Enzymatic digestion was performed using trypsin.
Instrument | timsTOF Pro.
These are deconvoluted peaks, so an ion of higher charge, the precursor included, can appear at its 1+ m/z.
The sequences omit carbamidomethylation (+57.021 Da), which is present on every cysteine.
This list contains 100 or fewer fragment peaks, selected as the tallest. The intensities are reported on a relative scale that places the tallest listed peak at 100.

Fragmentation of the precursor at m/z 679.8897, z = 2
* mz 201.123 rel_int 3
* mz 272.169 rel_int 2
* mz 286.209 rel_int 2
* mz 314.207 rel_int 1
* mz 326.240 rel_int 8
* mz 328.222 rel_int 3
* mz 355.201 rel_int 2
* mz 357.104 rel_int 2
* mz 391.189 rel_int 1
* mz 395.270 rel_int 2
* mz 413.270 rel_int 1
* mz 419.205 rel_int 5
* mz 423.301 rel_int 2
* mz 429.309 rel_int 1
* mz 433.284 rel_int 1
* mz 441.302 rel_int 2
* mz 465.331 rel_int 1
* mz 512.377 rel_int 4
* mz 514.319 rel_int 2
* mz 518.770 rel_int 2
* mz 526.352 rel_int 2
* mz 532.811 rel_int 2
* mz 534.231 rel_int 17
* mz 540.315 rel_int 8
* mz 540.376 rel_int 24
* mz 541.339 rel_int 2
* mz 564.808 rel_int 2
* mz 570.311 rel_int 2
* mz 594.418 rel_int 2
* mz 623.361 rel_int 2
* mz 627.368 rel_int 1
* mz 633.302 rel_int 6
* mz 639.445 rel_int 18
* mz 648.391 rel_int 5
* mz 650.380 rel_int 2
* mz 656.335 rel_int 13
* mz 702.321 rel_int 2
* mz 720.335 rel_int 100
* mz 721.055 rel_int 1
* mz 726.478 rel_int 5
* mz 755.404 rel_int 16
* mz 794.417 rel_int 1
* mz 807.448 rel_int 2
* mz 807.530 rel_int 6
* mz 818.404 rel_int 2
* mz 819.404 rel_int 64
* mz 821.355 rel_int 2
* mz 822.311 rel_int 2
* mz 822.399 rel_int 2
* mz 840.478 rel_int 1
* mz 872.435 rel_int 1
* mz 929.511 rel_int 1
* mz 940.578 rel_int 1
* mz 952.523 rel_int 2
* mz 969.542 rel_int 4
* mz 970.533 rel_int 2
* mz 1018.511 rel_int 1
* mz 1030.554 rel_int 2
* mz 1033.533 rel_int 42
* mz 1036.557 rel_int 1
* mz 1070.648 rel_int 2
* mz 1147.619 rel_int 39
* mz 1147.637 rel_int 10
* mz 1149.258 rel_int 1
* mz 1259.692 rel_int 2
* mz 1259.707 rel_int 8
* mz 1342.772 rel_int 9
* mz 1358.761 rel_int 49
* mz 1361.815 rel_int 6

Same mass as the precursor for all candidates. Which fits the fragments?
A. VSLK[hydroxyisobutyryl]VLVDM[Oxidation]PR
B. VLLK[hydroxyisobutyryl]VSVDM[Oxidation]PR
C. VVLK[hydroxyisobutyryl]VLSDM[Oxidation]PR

Chosen: B (VLLK[hydroxyisobutyryl]VSVDM[Oxidation]PR). The b and y ion matches total 9 for A, 14 for B and 7 for C.

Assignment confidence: 0.90
Peak annotations:
m/z 272.169: y2
m/z 419.205: y3
m/z 534.231: y4
m/z 633.302: y5
m/z 720.335: y6
m/z 819.404: y7
m/z 1033.533: y8
m/z 1259.707: y10
m/z 326.240: b3
m/z 540.376: b4
m/z 639.445: b5
m/z 726.478: b6
m/z 413.270: b7++
m/z 940.578: b8
m/z 656.335: y6-CH4SO
m/z 702.321: y6-H2O
m/z 755.404: y7-CH4SO
m/z 969.542: y8-CH4SO
m/z 564.808: y9-H2O++
m/z 807.530: b7-H2O
m/z 512.377: a4
m/z 314.207: int K[hydroxyisobutyryl]V
m/z 328.222: int LK[hydroxyisobutyryl]